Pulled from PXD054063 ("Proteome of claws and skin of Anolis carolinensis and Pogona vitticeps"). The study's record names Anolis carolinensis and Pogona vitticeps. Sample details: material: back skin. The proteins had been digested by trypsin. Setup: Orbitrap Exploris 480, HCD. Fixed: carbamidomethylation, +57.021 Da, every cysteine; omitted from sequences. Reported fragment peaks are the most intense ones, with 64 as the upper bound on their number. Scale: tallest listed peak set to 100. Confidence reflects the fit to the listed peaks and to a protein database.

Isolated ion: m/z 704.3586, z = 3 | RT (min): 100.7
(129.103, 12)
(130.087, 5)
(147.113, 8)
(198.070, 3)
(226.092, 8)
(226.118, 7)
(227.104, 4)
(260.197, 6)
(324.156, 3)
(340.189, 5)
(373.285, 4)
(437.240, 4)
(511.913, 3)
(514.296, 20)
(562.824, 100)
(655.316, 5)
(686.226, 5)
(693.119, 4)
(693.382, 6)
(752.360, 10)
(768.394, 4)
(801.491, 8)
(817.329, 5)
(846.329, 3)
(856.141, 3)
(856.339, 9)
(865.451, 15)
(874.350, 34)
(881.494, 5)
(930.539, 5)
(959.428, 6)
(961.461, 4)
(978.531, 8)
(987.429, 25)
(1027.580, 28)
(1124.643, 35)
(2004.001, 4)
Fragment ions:
147.113,y1
260.197,y2
373.285,y3
801.491,y6
930.539,y7
1027.580,y8
514.296,y8^2
1124.643,y9
562.824,y9^2
817.329,b7
874.350,b8
987.429,b9
129.103,y1-H2O
130.087,y1-NH3
226.118,b2-H2O
227.104,b2-NH3
686.226,b6-H2O
856.339,b8-H2O
324.156,internal-PPE
340.189,internal-PEI
437.240,internal-IPPE
655.316,internal-PEIWE
752.360,internal-PPEIWE
768.394,internal-PEIWEL
Best hit: KDDDDDLGIPPEIWELLK
Assignment confidence: high
Modifications: none; Monoisotopic mass: 2110.0470 Da; Cleavages seen: 9 of 17; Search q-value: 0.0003